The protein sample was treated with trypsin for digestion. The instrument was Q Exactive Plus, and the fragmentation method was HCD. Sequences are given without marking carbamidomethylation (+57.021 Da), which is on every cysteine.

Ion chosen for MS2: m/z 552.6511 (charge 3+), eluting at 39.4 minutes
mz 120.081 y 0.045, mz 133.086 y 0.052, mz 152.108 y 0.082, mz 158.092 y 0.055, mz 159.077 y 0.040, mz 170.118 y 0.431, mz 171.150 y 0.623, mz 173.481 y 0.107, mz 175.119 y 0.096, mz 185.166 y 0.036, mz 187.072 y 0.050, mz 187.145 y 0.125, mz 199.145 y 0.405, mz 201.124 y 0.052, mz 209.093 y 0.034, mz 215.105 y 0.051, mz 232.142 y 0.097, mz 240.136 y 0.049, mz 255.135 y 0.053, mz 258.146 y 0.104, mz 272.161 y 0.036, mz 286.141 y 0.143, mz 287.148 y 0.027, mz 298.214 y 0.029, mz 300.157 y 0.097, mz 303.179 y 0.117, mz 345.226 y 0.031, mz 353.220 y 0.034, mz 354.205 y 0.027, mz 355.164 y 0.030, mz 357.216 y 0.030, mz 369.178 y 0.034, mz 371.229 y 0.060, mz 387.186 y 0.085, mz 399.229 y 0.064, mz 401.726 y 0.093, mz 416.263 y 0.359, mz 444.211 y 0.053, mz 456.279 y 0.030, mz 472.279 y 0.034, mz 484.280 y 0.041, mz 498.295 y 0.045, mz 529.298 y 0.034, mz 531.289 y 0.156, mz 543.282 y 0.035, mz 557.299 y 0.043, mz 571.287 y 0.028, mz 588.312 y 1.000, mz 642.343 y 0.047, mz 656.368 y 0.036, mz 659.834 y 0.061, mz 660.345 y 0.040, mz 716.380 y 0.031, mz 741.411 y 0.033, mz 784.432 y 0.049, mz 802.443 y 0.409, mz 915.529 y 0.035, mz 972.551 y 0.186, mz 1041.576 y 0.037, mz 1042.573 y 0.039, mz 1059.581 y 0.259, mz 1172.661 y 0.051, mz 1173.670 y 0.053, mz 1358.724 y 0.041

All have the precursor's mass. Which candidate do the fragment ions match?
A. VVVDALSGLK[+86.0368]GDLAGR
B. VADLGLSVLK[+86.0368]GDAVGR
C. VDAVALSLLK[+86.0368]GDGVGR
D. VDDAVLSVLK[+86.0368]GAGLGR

(A)

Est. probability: 0.90
Explained peaks: 158.092 is y1-NH3+, 159.077 is internal DA-CO, 171.150 is a2+, 175.119 is y1+, 187.072 is internal DA, 199.145 is b2+, 201.124 is internal LS, 215.105 is internal VD, 232.142 is y2+, 240.136 is internal LSG-H2O, 258.146 is internal LSG, 272.161 is internal K[+86.0368]G, 286.141 is internal VDA, 298.214 is b3+, 300.157 is internal DAL, 303.179 is y3+, 371.229 is internal LSGL, 387.186 is internal K[+86.0368]GD, 401.726 is y7++, 416.263 is y4+, 456.279 is a5+, 472.279 is internal SGLK[+86.0368], 484.280 is b5+, 531.289 is y5+, 571.287 is y6-NH3+, 588.312 is y6+, 741.411 is b8+, 784.432 is y7-H2O+, 802.443 is y7+, 915.529 is y8+, 972.551 is y9+, 1041.576 is y10-H2O+, 1042.573 is y10-H2O+ iso1, 1059.581 is y10+, 1172.661 is y11+, 1173.670 is y11+ iso1, 1358.724 is y13+